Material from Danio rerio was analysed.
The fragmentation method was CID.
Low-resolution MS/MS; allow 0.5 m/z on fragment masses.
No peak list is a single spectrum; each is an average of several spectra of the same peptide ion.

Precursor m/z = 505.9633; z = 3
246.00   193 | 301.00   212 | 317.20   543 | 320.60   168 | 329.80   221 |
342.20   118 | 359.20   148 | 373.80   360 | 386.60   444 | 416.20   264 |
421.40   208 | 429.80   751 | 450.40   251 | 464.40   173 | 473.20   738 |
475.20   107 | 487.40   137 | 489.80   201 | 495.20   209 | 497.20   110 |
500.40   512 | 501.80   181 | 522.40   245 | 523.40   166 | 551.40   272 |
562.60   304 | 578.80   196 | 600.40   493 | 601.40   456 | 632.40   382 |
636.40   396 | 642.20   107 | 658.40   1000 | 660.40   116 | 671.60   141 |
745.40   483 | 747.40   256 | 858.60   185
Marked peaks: y2 +AR 246.00 | y3 +A 317.20 | y4 +V 416.20 | y5 +G 473.20 | y7 +GQ 658.40 | y7^2 329.80 | y8^2 +L 386.60 | b6 632.40 | b7 +L 745.40 | b8 +L 858.60 | b8^2 429.80 | b10^2 +GQ 522.40 | b12^2 +GV 600.40 | b14^2 +AA 671.60
Putative peptide: HGLIPNLLGQGVAAR
How sure: 99%
Calculated monoisotopic mass: 1514.8681 Da
Intensity explained: 53%